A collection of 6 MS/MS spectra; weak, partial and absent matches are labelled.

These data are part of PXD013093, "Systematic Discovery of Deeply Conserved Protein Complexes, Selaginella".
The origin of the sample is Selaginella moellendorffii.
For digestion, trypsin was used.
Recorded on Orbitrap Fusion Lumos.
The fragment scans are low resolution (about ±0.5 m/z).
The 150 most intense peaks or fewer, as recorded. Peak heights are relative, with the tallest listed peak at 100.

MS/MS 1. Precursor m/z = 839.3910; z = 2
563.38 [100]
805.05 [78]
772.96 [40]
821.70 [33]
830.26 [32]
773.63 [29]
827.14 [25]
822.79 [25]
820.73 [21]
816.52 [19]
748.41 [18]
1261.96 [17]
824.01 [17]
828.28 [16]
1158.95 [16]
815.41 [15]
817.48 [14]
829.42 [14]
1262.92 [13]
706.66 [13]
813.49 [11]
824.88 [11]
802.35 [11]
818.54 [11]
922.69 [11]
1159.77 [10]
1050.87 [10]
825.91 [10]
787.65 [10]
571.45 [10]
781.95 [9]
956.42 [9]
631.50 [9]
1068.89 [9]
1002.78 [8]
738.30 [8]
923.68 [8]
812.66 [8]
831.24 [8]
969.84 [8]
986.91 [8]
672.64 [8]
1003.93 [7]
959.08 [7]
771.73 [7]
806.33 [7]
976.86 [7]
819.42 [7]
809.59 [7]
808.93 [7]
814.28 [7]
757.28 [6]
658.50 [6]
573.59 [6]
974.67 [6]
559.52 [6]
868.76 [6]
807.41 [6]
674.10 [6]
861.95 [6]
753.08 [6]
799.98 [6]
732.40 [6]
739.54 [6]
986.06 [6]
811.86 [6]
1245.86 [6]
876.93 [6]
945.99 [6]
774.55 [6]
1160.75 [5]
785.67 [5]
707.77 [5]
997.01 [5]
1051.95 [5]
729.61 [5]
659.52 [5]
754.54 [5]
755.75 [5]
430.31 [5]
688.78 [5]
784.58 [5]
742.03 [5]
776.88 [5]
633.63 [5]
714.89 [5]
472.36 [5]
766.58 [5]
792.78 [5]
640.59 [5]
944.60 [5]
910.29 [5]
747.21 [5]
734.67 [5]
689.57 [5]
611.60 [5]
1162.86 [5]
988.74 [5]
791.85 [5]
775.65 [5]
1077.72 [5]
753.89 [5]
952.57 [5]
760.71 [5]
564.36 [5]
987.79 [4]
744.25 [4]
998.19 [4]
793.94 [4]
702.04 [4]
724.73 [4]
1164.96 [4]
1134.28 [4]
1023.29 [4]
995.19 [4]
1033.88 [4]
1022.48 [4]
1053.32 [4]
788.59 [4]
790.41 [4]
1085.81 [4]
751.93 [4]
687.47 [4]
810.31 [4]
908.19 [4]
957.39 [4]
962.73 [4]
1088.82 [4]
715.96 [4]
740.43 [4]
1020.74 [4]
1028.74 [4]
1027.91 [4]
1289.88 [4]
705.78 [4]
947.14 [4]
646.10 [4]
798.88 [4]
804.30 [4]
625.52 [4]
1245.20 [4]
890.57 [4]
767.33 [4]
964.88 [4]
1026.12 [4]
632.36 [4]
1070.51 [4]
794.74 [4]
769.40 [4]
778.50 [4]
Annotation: none
Shortlist: unassigned

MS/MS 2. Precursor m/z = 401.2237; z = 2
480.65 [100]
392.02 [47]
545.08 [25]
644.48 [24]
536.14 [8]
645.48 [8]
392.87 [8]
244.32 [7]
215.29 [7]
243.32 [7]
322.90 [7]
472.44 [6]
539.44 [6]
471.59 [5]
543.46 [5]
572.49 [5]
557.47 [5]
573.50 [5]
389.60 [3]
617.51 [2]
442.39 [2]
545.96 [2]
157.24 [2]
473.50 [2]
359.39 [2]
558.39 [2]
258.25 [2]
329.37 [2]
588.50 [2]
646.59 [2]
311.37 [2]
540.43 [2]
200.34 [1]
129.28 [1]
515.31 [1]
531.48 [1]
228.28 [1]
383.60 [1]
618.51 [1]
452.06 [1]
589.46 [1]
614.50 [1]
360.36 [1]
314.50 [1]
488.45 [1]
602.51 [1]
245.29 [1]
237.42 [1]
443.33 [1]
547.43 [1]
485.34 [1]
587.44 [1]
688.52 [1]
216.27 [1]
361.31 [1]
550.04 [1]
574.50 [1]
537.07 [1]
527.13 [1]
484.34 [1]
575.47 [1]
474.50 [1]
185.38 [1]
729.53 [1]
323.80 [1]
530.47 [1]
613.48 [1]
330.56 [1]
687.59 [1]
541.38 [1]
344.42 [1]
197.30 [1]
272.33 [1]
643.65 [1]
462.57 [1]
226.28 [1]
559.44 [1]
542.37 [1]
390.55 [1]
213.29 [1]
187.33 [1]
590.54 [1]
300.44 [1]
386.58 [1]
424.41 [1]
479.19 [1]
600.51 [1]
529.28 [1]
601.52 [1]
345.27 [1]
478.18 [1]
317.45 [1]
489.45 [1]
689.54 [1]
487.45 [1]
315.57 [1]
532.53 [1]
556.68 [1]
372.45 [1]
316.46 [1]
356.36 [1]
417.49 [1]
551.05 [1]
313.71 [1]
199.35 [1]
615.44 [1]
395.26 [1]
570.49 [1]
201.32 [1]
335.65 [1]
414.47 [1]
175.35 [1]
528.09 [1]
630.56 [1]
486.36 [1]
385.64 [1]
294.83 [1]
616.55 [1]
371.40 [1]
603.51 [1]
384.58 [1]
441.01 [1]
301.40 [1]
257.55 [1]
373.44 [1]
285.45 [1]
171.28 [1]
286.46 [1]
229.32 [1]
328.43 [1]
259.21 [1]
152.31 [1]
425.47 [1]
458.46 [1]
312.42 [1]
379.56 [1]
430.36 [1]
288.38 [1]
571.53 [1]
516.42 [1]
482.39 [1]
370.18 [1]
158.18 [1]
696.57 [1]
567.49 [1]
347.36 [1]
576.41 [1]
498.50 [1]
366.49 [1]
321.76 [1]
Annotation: none
Shortlist: no peptide assigned

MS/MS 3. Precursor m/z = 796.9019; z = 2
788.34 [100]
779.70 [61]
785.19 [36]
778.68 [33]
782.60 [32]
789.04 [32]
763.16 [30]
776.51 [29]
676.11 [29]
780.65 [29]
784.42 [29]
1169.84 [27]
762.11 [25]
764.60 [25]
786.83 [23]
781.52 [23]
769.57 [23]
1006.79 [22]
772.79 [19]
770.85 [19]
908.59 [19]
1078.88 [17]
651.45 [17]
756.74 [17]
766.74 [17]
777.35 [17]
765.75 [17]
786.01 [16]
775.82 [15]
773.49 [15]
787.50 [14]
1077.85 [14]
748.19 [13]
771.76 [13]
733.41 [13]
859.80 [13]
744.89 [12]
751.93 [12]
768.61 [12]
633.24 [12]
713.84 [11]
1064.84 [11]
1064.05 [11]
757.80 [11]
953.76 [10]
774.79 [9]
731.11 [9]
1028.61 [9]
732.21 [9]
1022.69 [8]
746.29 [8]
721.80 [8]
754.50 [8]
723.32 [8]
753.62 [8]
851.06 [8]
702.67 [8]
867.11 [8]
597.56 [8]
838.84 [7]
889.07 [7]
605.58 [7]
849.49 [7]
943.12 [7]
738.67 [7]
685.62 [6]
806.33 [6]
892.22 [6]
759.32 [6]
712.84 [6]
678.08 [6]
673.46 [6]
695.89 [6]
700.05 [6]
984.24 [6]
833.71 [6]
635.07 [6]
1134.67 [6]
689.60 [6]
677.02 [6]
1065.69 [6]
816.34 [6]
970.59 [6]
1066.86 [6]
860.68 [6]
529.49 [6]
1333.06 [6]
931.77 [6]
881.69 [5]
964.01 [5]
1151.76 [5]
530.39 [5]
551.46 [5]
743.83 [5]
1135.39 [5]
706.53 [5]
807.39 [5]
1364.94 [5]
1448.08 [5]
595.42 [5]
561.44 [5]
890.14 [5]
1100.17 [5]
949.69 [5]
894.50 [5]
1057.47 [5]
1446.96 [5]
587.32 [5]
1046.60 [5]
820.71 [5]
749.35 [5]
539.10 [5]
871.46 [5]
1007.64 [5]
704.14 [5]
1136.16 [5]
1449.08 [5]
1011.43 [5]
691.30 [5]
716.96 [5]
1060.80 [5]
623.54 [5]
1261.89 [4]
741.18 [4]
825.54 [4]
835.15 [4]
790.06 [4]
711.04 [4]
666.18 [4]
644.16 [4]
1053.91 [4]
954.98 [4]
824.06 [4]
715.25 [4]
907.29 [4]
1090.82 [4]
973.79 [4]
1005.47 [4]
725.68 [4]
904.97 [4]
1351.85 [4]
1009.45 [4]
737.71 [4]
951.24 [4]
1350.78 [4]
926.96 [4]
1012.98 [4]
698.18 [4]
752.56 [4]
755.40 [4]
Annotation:
m/z 529.49: y5
m/z 685.62: y6
m/z 772.79: y7
m/z 859.80: y8
m/z 1006.79: y9
m/z 1077.85: y10
m/z 1350.78: y13
m/z 676.11: y13^2+
m/z 908.59: b9
m/z 1064.84: b10
m/z 788.34: prec-H2O^2+
m/z 860.68: y8 13C
m/z 1007.64: y9 13C
m/z 1065.69: b10 13C
m/z 1351.85: y13 13C
Shortlist:
* EISGEAFSSRPLGDK - possible, 55%
* other - possible, 45%

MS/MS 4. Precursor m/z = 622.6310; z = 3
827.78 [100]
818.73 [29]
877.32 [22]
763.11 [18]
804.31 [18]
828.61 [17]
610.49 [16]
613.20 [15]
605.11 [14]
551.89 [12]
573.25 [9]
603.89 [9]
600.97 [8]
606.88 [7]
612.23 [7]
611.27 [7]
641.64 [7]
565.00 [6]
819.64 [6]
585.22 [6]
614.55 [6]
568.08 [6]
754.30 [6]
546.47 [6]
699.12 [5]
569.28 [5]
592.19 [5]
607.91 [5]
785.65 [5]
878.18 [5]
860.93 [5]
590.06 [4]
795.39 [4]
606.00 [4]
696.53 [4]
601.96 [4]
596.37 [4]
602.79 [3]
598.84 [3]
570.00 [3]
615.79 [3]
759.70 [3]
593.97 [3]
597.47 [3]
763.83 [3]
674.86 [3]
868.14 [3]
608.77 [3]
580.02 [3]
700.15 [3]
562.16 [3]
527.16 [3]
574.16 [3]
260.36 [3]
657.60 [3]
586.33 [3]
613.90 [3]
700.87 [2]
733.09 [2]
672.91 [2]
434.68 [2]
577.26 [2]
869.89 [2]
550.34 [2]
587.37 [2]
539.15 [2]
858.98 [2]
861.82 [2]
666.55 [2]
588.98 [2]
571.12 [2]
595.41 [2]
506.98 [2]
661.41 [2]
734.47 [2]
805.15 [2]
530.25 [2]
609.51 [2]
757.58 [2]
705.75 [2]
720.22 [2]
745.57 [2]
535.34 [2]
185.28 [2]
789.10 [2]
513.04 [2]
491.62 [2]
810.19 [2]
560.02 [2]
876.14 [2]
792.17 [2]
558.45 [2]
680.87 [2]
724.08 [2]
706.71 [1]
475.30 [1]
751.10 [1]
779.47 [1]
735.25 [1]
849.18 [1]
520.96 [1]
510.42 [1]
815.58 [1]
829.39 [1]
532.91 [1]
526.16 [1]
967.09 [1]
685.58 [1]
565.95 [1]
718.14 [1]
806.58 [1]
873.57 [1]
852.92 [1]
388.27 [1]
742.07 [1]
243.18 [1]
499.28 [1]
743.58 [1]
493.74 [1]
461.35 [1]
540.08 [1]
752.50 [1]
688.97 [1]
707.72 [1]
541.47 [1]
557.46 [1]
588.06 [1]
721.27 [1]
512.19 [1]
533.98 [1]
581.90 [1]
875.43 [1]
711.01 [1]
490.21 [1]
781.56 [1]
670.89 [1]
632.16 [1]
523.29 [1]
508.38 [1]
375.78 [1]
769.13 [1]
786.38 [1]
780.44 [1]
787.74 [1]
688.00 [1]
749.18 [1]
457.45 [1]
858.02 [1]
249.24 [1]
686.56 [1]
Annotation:
m/z 613.20: y5
m/z 573.25: y10^2+
m/z 763.11: y14^2+
m/z 827.78: y15^2+
m/z 551.89: y15^3+
m/z 877.32: y16^2+
m/z 804.31: b15^2+
m/z 818.73: y15-H2O^2+ or y15-NH3^2+
Shortlist:
* IVEGADHGYSSHHSELK - probable, 95%
Elemental formula: C80H120N24O28 | Precursor error: +0.4 ppm | Bond coverage: 6 of 16 | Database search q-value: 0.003 | Species: Selaginella moellendorffii | Residues whose order the peaks leave open: G4-H7, G8-H12, H13-E15, L16-K17

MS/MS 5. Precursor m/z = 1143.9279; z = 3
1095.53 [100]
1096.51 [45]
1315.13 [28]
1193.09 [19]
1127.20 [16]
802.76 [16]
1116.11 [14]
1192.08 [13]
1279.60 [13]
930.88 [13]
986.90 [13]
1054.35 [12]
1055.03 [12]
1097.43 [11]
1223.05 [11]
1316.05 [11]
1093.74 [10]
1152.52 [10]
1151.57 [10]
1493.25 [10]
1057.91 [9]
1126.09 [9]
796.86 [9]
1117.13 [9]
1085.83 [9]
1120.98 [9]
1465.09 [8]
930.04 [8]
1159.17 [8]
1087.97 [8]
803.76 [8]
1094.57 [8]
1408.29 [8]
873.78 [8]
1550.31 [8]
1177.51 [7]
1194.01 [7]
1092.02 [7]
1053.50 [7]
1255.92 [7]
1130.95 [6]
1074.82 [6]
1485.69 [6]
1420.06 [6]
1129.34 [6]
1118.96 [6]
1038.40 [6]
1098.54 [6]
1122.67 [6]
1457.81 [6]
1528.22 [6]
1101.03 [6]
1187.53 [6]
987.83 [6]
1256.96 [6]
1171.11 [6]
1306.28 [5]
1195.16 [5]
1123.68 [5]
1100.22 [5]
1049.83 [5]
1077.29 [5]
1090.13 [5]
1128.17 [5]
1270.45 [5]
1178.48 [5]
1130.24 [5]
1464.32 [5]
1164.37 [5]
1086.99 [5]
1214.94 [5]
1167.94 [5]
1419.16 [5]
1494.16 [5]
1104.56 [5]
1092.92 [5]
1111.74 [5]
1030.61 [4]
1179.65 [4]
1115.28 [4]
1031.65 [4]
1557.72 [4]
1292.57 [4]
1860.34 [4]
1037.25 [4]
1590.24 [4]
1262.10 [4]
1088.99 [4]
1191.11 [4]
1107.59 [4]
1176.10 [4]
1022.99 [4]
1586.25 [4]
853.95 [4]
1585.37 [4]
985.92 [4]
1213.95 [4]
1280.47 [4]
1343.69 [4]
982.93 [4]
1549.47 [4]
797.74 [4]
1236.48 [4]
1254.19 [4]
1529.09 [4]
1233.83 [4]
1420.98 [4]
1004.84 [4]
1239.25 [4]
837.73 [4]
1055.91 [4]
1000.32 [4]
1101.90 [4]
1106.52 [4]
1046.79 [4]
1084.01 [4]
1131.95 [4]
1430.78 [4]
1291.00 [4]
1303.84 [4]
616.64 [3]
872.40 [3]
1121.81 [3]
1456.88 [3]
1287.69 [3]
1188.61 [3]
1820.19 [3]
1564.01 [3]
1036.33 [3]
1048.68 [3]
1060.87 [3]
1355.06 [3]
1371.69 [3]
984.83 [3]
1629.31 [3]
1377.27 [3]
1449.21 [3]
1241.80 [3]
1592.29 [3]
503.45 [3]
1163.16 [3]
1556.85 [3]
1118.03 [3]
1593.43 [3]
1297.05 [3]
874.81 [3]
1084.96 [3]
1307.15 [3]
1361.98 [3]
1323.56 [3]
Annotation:
m/z 503.45: y5
m/z 616.64: y6
m/z 802.76: y8
m/z 873.78: y9
m/z 986.90: y10
m/z 1057.91: y11
m/z 1361.98: b12
m/z 1223.05: b22^2+
m/z 1279.60: b23^2+
m/z 1315.13: b24^2+
m/z 1493.25: b28^2+
m/z 803.76: y8 13C
m/z 987.83: y10 13C
Shortlist:
* YLQIPSVHPNPDYSATTDFLLAIAGELGLASR - likely, 65%
* other - unlikely, 35%

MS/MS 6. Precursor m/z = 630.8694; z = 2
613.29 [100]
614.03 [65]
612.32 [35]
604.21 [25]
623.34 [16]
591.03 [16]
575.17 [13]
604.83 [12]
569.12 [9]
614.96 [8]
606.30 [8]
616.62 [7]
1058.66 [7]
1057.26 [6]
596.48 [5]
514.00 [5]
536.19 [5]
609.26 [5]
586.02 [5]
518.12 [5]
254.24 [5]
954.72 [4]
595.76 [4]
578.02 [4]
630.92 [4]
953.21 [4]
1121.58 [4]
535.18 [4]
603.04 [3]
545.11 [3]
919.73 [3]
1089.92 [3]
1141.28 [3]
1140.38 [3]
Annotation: none
Shortlist: no peptide assigned